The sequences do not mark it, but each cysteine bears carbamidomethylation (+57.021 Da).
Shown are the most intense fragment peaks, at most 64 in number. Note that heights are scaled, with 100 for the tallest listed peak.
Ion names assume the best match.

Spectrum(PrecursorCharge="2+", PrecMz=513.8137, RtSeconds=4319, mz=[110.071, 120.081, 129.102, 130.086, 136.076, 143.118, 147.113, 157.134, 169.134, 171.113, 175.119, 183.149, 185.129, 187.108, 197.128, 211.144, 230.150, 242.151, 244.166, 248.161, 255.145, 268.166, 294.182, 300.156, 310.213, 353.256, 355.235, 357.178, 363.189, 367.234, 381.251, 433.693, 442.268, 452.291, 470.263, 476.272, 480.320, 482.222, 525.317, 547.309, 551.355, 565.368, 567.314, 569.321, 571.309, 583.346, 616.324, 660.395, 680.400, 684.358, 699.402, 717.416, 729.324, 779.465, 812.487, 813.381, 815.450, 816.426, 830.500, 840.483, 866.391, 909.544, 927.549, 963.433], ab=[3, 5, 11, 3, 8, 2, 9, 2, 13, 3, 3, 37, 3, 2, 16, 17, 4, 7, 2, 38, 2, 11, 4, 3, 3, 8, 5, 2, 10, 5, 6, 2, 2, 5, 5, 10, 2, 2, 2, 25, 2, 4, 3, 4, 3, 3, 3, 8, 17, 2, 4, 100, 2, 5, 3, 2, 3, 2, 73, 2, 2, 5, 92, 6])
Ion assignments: 147.11: y1 +K | 248.16: y2 +T | 363.19: y3 +D | 476.27: y4 +L | 547.31: y5 +A | 660.40: y6 +I | 717.42: y7 +G | 830.50: y8 +L | 927.55: y9 +P | 197.13: b2 +VP | 310.21: b3 +L | 367.23: b4 +G | 480.32: b5 +I | 551.36: b6 +A | 779.47: b8 +LD | 129.10: y1-H2O | 130.09: y1-NH3 | 230.15: y2-H2O | 699.40: y7-H2O | 812.49: y8-H2O | 909.54: y9-H2O | 169.13: a2 | 143.12: int LG-CO | 157.13: int IA-CO | 171.11: int LG | 183.15: int PL-CO | 185.13: int IA | 211.14: int PL | 242.15: int GIA | 268.17: int PLG | 300.16: int ALD | 355.24: int LGIA | 381.25: int PLGI | 452.29: int PLGIA | 565.37: int PLGIAL
Assignment: VPLGIALDTK (99%)
Mods: none
Formula: C47H83N11O14
Theoretical neutral mass: 1025.6121 Da
Precursor error: +0.7 ppm
Backbone bonds with an ion: 9 of 9
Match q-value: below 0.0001
Precursor neutral mass: 1025.613 Da

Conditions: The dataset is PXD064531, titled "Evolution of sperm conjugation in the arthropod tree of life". Peptides were produced with trypsin as the protease. The experiment used Orbitrap Fusion Lumos as its mass spectrometer.